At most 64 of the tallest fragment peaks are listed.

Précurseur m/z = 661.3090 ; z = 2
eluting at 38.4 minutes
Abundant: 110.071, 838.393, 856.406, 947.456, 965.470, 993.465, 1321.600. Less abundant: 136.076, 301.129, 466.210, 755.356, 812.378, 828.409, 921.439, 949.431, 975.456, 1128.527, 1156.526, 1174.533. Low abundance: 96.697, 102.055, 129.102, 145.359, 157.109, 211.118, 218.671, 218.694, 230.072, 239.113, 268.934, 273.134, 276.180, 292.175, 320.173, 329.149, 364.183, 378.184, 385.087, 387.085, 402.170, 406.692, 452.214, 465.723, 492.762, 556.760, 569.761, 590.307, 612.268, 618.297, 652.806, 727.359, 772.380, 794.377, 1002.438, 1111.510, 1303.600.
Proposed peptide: RYPNSHTHYF
Match confidence: confident, 99%
Runners-up: none close
Modifications: none
Molecular formula: C61H80N18O16
Calculated monoisotopic mass: 1320.6000 Da
Precursor mass error: +2.6 ppm
Share of listed intensity explained: 73%
Backbone bonds with an ion: 6 of 9
Source protein: CCR4-NOT transcription complex subunit 1 (CNOT1, A5YKK6)
Measured neutral mass: 1320.603 Da
Residues the ladder does not order: R1-Y2, P3-S5
Peak assignments: 329.149 -> y2, 466.210 -> y3, 1002.438 -> y8, 320.173 -> b2, 618.297 -> b5, 755.356 -> b6, 378.184 -> b6++, 856.406 -> b7, 993.465 -> b8, 1156.526 -> b9, 838.393 -> b7-H2O, 975.456 -> b8-H2O, 569.761 -> b9-H2O++, 292.175 -> a2, 590.307 -> a5, 727.359 -> a6, 828.409 -> a7, 965.470 -> a8, 1128.527 -> a9, 1321.600 -> parent, 211.118 -> int HT-CO, 239.113 -> int HT, 273.134 -> int HY-CO, 301.129 -> int HY, 110.071 -> imm(H), 136.076 -> imm(Y)

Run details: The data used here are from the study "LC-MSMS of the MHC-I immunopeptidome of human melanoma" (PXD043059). Sample organism: Homo sapiens. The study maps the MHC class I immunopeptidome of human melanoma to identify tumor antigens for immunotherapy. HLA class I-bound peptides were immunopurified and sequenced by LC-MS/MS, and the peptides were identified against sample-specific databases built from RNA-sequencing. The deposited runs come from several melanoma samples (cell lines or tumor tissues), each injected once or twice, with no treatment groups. Sample details: extract: MHC class I immunoprecipitated peptides. Digestion: none; peptides measured without protease treatment. Acquired on orbitrap.